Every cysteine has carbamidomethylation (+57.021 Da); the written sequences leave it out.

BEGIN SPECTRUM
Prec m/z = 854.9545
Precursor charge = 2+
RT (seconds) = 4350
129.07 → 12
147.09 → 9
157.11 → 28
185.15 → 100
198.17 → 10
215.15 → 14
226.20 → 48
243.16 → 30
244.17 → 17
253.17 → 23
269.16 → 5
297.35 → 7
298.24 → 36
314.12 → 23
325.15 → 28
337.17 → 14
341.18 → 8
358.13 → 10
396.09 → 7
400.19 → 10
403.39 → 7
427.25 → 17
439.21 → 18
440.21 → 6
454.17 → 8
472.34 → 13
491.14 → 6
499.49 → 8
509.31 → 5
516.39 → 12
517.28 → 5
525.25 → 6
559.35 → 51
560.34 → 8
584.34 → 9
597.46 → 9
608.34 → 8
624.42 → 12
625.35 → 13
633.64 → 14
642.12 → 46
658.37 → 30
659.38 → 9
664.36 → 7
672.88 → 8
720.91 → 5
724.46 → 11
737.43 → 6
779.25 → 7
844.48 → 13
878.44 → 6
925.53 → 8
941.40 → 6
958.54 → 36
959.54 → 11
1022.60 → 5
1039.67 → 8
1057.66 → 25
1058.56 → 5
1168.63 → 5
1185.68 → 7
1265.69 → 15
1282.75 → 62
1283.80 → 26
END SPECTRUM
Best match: IALEPQVNWVSNNPK
Certainty: 99%
Modified residues: none
Precursor error: +0.0 ppm
Share of listed intensity explained: 65%
Cleavages seen: 13 of 14
Fragment assignments: y1 (147.09), y2 (244.17), y3 (358.13), y4 (472.34), y5 (559.35), y6 (658.37), y7 (844.48), y8 (958.54), y9 (1057.66), y10 (1185.68), y11 (1282.75), y11^2 (642.12), b2 (185.15), b3 (298.24), b4 (427.25), y1-H2O (129.07), y2-H2O (226.20), y3-NH3 (341.18), y8-NH3 (941.40), y9-H2O (1039.67), y10-NH3 (1168.63), y10-H2O^2 (584.34), y11-NH3 (1265.69), a2 (157.11), a6 (624.42), y5 M+1 (560.34), y6 M+1 (659.38), y8 M+1 (959.54), y9 M+1 (1058.56), y11 M+1 (1283.80)

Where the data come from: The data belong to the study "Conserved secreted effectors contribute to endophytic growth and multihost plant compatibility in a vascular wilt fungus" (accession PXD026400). Sample species: Fusarium oxysporum f. sp. lycopersici 4287. The study looks for fungal effectors (Early Root Compatibility effectors) that Fusarium oxysporum secretes during early growth on host and non-host plant roots. Secreted proteins were profiled by LC-MS/MS from apoplastic fluid of infected tomato roots or from fungal culture filtrate. Only one run, likely a culture filtrate sample, is included here. Conditions of this sample: strain: 4287; extract: secreted proteins, 3 kDa cutoff concentrate, in-gel trypsin digest. Protease for the digest: trypsin. The instrument in this experiment was LTQ Orbitrap Elite. The fragment scans are low resolution (about ±0.5 m/z).